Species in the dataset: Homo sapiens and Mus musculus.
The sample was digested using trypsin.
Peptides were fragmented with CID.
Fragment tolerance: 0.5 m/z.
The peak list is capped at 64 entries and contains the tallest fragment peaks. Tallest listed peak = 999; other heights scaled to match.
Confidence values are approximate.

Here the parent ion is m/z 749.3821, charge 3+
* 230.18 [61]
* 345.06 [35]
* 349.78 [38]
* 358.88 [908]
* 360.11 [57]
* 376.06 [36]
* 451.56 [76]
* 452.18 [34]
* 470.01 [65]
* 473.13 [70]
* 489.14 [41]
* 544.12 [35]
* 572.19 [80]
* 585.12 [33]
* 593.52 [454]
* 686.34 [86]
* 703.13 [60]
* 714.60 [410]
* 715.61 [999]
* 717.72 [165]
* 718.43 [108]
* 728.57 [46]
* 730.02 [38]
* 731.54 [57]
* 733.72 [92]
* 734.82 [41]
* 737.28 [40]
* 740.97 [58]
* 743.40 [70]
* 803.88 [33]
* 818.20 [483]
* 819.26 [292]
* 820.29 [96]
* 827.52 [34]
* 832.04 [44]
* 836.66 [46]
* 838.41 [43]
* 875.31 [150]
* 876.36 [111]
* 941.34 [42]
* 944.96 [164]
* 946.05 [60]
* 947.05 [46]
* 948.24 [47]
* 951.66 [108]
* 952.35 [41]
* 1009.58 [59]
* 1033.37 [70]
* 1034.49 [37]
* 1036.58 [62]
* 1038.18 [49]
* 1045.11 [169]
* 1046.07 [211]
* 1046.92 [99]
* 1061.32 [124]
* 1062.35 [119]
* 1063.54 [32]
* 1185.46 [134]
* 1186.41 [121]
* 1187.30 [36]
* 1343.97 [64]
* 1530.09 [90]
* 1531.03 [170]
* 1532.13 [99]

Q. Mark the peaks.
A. y3 or y4^2 at 358.88 | b6 at 818.20 | y9^2 at 593.52 | y11^2 at 714.60 | b6 13C at 819.26 | b14^2 at 944.96 | b7 at 875.31 | y9 at 1185.46 | b8 at 1061.32 | y9 13C at 1186.41 | y16^2 at 951.66 | y10^2 at 686.34 | b4 at 572.19 | y6^2 at 451.56 | b3 at 473.13 | b16^2 at 1036.58 | b5 at 703.13 | b1 at 345.06

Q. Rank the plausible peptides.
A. [TMT6plex]-DGAVMDGWPGEADK[TMT6plex]PSR
P(correct): 0.99

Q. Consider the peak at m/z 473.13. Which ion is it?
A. m/z 473.13 is assigned as b3, that is, the first 3 residues (DGA), charge 1+.